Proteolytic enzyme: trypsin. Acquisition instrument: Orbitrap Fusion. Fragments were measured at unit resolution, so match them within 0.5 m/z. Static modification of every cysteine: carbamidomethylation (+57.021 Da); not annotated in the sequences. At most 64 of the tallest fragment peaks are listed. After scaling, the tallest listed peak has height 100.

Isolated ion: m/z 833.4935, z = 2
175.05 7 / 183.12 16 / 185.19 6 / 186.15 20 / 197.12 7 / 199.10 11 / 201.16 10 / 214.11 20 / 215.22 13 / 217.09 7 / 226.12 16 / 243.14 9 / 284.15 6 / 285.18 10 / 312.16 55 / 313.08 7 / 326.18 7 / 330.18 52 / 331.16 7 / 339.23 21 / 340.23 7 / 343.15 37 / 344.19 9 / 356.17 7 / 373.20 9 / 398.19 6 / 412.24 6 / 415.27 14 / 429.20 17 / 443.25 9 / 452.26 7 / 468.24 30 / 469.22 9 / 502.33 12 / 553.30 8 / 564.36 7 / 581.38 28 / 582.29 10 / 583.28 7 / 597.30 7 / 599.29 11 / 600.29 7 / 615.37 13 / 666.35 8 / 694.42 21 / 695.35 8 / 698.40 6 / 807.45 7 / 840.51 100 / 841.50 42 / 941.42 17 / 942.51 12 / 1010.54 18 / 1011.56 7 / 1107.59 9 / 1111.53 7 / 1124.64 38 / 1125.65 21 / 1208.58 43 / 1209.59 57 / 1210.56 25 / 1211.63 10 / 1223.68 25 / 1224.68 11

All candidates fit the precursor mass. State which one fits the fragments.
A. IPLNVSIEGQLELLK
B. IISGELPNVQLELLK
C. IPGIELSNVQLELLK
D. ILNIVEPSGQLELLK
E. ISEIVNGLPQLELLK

E - ISEIVNGLPQLELLK. The number of matched b and y ions is 3 for A, 3 for B, 3 for C, 4 for D and 10 for E.

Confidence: 99%
Fragment ions: y3 at 373.20, y4 at 502.33, y5 at 615.37, y7 at 840.51, y9 at 1010.54, y10 at 1124.64, y11 at 1223.68, b2 at 201.16, b3 at 330.18, b4 at 443.25, y2-NH3 at 243.14, y3-NH3 at 356.17, y5-H2O at 597.30, y8-H2O(2+) at 468.24, y10-NH3 at 1107.59, b2-H2O at 183.12, b3-H2O at 312.16, a4 at 415.27, y7 13C at 841.50, y9 13C at 1011.56, y10 13C at 1125.65, y11 13C at 1224.68